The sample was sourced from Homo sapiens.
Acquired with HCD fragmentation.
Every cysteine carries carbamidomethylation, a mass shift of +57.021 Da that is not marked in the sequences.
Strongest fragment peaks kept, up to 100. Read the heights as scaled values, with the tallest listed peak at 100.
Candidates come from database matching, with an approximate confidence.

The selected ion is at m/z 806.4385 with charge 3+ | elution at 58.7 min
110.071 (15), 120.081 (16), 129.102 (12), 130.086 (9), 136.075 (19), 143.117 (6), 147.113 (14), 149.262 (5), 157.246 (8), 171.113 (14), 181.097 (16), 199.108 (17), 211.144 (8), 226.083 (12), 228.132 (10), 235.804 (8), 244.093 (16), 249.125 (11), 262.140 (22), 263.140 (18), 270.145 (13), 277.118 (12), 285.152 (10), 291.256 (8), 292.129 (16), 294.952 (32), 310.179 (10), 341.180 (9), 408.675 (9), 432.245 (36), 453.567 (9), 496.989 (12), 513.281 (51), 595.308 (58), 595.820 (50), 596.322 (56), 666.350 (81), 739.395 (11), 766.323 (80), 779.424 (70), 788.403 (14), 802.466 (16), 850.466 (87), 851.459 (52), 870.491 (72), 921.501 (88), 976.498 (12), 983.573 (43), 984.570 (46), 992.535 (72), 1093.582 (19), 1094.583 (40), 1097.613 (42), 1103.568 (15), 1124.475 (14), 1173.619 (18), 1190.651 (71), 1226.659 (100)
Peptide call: AGLNVM[Oxidation]RIINEPTAAAIAYGLDK
Confidence: 90%
Competing matches: none in contention
Chemical formula: C106H177N29O33S
Explained intensity: 56%
Backbone bonds with an ion: 13 of 22
Protein's organism: Homo sapiens
Neutral mass: 2416.294 Da
Residues the ladder does not order: G2-I9, N10-E11, G20-L21
Fragment matches:
921.501	y9
850.466	y8
666.350	y6
992.535	y10
1190.651	y12
779.424	y7
595.308	y5
596.322	y12 2+ 13C
595.820	y12 2+
984.570	b9
432.245	y4
262.140	y2
136.075	Y immonium
1093.582	y11
1173.619	y22 2+
199.108	PT internal
244.093	NE internal
181.097	PT-H2O internal
292.129	AYG internal
147.113	y1
171.113	GL internal
270.145	PTA internal
226.083	NE-H2O internal
129.102	y1-H2O
228.132	LN internal
341.180	PTAA internal
130.086	y1-NH3
143.117	GL-CO internal